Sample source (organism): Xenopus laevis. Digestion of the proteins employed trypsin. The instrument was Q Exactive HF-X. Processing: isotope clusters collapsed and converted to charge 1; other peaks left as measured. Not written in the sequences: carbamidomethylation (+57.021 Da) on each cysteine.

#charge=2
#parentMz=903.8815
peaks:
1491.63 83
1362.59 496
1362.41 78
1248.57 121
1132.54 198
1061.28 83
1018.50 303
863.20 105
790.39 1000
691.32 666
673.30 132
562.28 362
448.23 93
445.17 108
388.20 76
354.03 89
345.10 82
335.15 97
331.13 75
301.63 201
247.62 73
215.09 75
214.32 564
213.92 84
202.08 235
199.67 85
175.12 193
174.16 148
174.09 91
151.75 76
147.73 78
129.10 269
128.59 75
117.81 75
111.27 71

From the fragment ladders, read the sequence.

In neutral form, the 2+ precursor at m/z 903.8815 has a mass of 1805.748 Da.

Here is the y series, read from the C-terminus and starting from water plus a proton (19.018):
y1 175.12: +156.10 = R
y2 335.15: +160.03 = C(+57.02)
y3 448.23: +113.08 = L/I
y4 562.28: +114.05 = N
y5 691.32: +129.04 = E
y6 790.39: +99.07 = V
y8 1018.50: +228.11 = a gap that fits D + L/I, or E + V, or M + P (order open)
y9 1132.54: +114.04 = N
y11 1362.59: +230.05 = tentatively D + D
y12 1491.63: +129.04 = E
Step from the last y ion to MH+: 315.13 = a gap that fits E + W (order open)

The b ladder begins at 1.007 (a proton) and is read from the N-terminus:
b2 202.08: +201.07 = a gap that fits N + S (order open)
b4 445.17: +243.09 = a gap that fits D + Q, or E + N, or G + W (order open)

The complement of y 1491.63 lies 114.05 from b 202.08: N

Putting the steps together: [gap 201.07]NE[gap 230.05]N[gap 228.11]VENLCR. This is not a full sequence. Any L could be I.

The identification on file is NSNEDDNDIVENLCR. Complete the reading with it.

201.07: NS, 201.075 by calculation
230.05: DD, 230.054 by calculation
228.11: DI, 228.111 by calculation
Calculated mass 1805.749 Da; observed 1805.748 Da.

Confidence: 99%
Labelled peaks: 175.12 (y1 +R), 335.15 (y2 +C), 448.23 (y3 +L), 562.28 (y4 +N), 691.32 (y5 +E), 790.39 (y6 +V), 1018.50 (y8 +DI), 1132.54 (y9 +N), 1362.59 (y11 +DD), 1491.63 (y12 +E), 202.08 (b2 +NS), 445.17 (b4 +NE), 673.30 (y5-18), 174.09 (a2), 331.13 (int. SNE), 345.10 (int. DDN)